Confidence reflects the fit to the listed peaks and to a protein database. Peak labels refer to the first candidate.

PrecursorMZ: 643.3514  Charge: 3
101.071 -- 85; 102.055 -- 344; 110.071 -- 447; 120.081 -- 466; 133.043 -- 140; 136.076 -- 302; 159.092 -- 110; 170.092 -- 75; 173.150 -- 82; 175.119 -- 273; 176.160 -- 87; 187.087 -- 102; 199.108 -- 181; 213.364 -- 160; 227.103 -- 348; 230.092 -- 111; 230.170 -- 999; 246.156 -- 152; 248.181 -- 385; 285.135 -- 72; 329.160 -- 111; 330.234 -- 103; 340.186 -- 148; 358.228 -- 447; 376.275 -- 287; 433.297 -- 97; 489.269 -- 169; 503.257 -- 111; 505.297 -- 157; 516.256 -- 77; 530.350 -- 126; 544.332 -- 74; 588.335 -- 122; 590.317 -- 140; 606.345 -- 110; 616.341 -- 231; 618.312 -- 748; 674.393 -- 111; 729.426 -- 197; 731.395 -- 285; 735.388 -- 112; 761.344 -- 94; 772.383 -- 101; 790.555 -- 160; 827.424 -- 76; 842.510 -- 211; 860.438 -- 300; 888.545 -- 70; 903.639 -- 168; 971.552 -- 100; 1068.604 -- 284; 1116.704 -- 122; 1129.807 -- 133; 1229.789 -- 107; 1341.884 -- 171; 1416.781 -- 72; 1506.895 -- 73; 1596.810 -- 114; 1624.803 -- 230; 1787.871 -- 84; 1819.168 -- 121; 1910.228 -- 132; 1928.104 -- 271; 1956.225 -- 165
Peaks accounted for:
175.119 → y1+
246.156 → y2+
503.257 → y4+
616.341 → y5+
729.426 → y6+
842.510 → y7+
971.552 → y8+
1068.604 → y9+
358.228 → b2+
489.269 → b3+
618.312 → b4+
731.395 → b5+
860.438 → b6+
590.317 → y10-H2O++
330.234 → a2+
340.186 → LEP internal
101.071 → imm(Q)
102.055 → imm(E)
230.170 → tag ion
Top hit: [TMT6plex]-GAMELEPELLLQEAR (99%)
Mods: a TMT 6/10/11-plex tag on the N-terminus
Chemical formula: C81[13C]4H143N20[15N]O27S
Monoisotopic mass: 1927.0288 Da
Precursor error: +1.9 ppm
Explained intensity: 44%
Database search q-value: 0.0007
Protein's organism: Homo sapiens
Measured neutral mass: 1927.032 Da
Order not fixed by the main ion series: G1-A2, Q12-E13

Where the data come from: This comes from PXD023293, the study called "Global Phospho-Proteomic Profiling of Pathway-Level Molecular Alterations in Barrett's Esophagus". Origin (species): Homo sapiens. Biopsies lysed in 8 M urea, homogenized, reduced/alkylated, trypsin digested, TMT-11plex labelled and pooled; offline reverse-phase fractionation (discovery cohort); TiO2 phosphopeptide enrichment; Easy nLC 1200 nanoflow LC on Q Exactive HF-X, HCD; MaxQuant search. Proteolytic enzyme: trypsin. Analysis was carried out on Q Exactive HF-X. Processing: isotope clusters collapsed and converted to charge 1; other peaks left as measured.